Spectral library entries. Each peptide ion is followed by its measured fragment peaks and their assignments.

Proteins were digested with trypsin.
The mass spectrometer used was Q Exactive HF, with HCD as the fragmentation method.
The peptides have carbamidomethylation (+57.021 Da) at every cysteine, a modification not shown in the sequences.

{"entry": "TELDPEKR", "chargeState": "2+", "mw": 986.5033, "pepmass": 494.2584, "mz_array": [101.017, 101.071, 102.056, 110.071, 115.087, 116.071, 116.082, 120.081, 129.102, 130.086, 136.076, 140.071, 141.066, 147.113, 155.081, 159.077, 168.066, 170.045, 171.076, 173.129, 175.119, 185.092, 187.071, 189.086, 201.124, 201.159, 203.103, 213.086, 215.138, 218.151, 227.103, 229.118, 229.154, 230.059, 231.098, 260.196, 265.158, 266.080, 269.161, 294.181, 303.213, 319.127, 322.670, 326.171, 340.151, 344.180, 355.197, 379.212, 381.184, 434.730, 443.734, 459.208, 467.236, 475.312, 476.238, 512.281, 528.215, 529.309, 531.214, 531.297, 644.334, 757.419, 886.462, 929.425], "intensity_array": [2, 5, 3, 5, 2, 3, 3, 4, 13, 7, 5, 12, 2, 13, 2, 10, 12, 3, 3, 3, 24, 13, 6, 3, 9, 4, 91, 5, 4, 2, 3, 5, 5, 2, 78, 3, 17, 3, 3, 9, 27, 2, 5, 4, 2, 5, 2, 9, 3, 8, 5, 3, 2, 2, 3, 6, 2, 100, 3, 3, 25, 34, 5, 2], "ann": ["", "", "immonium E", "", "", "", "", "", "", "", "", "", "", "", "", "", "", "", "", "", "y1", "", "", "", "int LD-CO", "", "a2", "b2-H2O", "", "", "int PE", "int LD", "", "", "b2", "", "y4++", "", "", "", "y2", "", "y5++", "b3-H2O", "", "b3", "int PEK", "y6++", "", "y7-H2O++", "y7++", "b4", "", "", "", "y4-NH3", "", "y4", "", "", "y5", "y6", "y7", ""]}
Confidence: firm, 99%